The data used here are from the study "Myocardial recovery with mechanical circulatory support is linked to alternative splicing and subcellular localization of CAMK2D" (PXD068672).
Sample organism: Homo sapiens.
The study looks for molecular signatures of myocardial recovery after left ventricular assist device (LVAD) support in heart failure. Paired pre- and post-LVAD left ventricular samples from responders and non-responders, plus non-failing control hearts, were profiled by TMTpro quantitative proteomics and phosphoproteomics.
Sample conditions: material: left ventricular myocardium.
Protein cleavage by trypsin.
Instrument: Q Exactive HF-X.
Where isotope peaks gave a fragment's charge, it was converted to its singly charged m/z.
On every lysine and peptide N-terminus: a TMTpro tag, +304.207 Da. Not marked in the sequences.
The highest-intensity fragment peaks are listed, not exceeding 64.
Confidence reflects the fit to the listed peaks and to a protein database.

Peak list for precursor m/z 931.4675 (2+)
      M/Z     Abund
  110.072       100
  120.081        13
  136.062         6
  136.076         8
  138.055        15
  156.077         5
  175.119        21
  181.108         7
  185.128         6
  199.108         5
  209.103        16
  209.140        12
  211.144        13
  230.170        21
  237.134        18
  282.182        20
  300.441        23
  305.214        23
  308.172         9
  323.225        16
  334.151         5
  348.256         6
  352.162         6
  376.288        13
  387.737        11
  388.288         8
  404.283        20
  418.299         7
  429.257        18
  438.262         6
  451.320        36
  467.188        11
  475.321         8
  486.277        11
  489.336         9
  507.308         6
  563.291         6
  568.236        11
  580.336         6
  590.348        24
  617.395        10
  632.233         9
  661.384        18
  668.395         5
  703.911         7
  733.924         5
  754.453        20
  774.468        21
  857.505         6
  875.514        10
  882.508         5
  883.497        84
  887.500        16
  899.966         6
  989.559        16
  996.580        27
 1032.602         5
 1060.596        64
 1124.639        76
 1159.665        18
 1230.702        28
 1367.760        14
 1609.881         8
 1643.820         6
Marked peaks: [(632.23, "y5"), (404.28, "b1 +V"), (475.32, "b2 +A"), (590.35, "b3 +D"), (661.38, "b4 +A"), (774.47, "b5 +L"), (875.51, "b6 +T"), (989.56, "b7 +N"), (1060.60, "b8 +A"), (1159.67, "b9 +V"), (1230.70, "b10 +A"), (1367.76, "b11 +H"), (733.92, "b12 2+ +V"), (568.24, "y5-CH4SO"), (857.51, "b6-H2O"), (376.29, "a1"), (1032.60, "a8"), (308.17, "internal VAH"), (352.16, "internal HVD"), (467.19, "internal HVDD"), (110.07, "immonium H"), (305.21, "cleaved tag")]
Peptide candidates:
1. VADALTNAVAHVDDM(ox) (98%)
Calculated mass: 1860.9212 Da | Cleavages seen: 12 of 14 | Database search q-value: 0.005 | From protein: Hemoglobin subunit alpha (HBA1, P69905) | Residues: 63-77 | Taxon: Homo sapiens | Observed mass: 1860.920 Da | Termini: one end was not made by the enzyme